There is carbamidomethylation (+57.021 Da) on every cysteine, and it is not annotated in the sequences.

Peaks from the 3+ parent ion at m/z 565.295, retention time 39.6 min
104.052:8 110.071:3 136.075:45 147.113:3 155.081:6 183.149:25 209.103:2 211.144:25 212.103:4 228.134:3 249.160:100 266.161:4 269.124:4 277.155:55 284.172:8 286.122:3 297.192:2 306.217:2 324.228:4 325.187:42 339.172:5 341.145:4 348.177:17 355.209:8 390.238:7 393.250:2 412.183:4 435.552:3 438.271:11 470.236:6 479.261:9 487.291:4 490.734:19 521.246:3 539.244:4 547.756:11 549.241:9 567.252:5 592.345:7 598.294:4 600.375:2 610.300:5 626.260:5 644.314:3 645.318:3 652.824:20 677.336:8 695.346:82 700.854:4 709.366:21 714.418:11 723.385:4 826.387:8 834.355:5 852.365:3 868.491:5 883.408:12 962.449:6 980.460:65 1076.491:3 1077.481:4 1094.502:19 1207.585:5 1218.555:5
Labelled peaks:
147.11: y1
284.17: y2
355.21: y3
470.24: y4
598.29: y5
695.35: y6
348.18: y6^2+
826.39: y7
883.41: y8
980.46: y9
490.73: y9^2+
1094.50: y10
547.76: y10^2+
1207.59: y11
652.82: y12^2+
435.55: y12^3+
709.37: y13^2+
277.16: b2
390.24: b3
487.29: b4
600.38: b5
714.42: b6
868.49: b8
266.16: y2-H2O
677.34: y6-H2O
339.17: y6-H2O^2+
962.45: y9-H2O
1076.49: y10-H2O
1077.48: y10-NH3
539.24: y10-NH3^2+
644.31: y12-NH3^2+
700.85: y13-NH3^2+
249.16: a2
155.08: internal-PG
183.15: internal-LP-CO
209.10: internal-AH
211.14: internal-LP
212.10: internal-NP
228.13: internal-IN
269.12: internal-NPG
286.12: internal-PGM
324.23: internal-ILP
325.19: internal-PIN
341.15: internal-PQD
412.18: internal-PQDA
438.27: internal-LPIN
479.26: internal-PINPG
549.24: internal-PQDAH
610.30: internal-PINPGM
626.26: internal-PGMPQD
104.05: immonium M
110.07: immonium H
136.08: immonium Y
Plausible peptides:
  YILPINPGMPQDAHK	99%
PTMs: none
Calculated mass: 1692.8658 Da
Matched intensity: 95%
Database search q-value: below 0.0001
Measured neutral mass: 1692.863 Da

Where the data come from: Material from Prevotella intermedia ATCC 25611 = DSM 20706 was analysed. Sample conditions: strain: ATCC 25611. Proteolysis was carried out with trypsin. The instrument in this experiment was Orbitrap Fusion Lumos.